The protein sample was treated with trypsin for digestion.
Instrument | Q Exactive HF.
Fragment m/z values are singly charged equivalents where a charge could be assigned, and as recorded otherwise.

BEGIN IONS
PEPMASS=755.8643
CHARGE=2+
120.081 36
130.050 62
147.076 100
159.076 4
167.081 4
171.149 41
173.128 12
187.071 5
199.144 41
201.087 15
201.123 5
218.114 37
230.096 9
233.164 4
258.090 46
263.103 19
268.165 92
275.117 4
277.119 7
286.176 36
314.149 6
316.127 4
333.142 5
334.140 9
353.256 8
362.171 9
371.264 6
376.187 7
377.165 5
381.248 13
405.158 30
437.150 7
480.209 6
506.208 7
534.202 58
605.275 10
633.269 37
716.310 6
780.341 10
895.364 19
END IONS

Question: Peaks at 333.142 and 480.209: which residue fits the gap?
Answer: The peaks are 147.067 apart, matching phenylalanine (F) with residue mass 147.068.

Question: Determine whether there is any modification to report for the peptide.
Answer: Yes, carbamidomethylation on C6.

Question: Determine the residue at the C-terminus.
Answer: Glutamine (Q)

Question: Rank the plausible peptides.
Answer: VVSIPC[Carbamidomethyl]FEVFDAQ
Match confidence: secure

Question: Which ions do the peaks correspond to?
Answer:
imm F 120.081
y1-NH3 130.050
y1 147.076
int. DA-CO 159.076
a2 171.149
int. SI-CO 173.128
int. DA 187.071
b2 199.144
y2-NH3 201.087
int. SI 201.123
y2 218.114
int. PC[Carbamidomethyl]-CO 230.096
int. PC[Carbamidomethyl] 258.090
int. FD 263.103
b3-H2O 268.165
int. FE 277.119
b3 286.176
y3 333.142
int. FDA 334.140
int. VFD 362.171
int. FEV 376.187
b4-H2O 381.248
int. PC[Carbamidomethyl]F 405.158
int. C[Carbamidomethyl]FE 437.150
y4 480.209
int. PC[Carbamidomethyl]FE 534.202
int. PC[Carbamidomethyl]FEV 633.269
int. PC[Carbamidomethyl]FEVF 780.341

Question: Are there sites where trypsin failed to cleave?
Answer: It has none.